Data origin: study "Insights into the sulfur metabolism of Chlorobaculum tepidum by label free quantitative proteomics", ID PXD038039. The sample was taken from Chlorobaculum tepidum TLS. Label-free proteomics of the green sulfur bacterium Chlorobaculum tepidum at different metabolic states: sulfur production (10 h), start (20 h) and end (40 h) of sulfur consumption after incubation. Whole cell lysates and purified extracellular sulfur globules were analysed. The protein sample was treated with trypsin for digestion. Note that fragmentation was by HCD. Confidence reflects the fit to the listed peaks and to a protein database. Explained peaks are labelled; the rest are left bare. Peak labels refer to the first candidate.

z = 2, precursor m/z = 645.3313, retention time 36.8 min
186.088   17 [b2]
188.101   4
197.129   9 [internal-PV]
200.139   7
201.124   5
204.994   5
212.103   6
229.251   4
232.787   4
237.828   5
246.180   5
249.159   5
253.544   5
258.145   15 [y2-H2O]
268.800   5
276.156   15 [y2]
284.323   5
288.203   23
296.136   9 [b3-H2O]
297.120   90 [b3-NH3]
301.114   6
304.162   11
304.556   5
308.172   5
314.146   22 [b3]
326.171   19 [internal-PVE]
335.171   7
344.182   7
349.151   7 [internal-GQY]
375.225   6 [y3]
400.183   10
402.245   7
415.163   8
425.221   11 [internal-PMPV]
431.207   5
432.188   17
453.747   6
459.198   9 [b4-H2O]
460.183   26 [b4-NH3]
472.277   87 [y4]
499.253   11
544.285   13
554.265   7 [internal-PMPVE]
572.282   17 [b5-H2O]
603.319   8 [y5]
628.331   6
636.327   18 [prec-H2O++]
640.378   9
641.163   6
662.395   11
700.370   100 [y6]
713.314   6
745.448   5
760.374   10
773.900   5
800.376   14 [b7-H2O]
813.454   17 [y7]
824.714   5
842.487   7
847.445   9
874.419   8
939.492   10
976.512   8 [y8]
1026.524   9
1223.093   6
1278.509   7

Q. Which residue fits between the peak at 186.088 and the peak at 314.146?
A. Observed 128.058, residue mass 128.059, matched to glutamine (Q).

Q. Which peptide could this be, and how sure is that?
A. QGQYIPMPVEK
Estimated probability: 0.99
Apparently also in the isolation window: IIRQEPSDSPM[+15.9949]FIINR, 3+, precursor 644.67. Ions: y3 at 402.25, b5 at 640.38, y5 at 662.40, b8 at 939.49, b9 at 1026.52